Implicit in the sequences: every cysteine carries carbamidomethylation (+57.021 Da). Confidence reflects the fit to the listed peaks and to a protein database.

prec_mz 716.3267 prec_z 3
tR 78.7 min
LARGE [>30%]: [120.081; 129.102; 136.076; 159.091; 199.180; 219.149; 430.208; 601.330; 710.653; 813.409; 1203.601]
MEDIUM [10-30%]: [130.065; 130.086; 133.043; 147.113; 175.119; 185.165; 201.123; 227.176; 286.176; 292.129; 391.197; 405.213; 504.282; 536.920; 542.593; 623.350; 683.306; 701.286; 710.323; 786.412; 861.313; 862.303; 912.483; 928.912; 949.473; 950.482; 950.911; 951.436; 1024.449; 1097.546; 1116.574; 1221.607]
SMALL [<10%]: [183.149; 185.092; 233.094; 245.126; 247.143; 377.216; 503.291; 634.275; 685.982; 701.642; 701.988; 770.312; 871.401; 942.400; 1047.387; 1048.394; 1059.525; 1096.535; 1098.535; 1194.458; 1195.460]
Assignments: none made
Best candidate: not identified
Measured neutral mass: 2145.958 Da

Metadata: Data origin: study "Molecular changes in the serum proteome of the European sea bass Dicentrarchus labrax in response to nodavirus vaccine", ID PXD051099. Sample: Dicentrarchus labrax. Recorded for this sample: material: blood serum. Enzymatic digestion was performed using trypsin. The mass spectrometer used for acquisition was Orbitrap Exploris 480.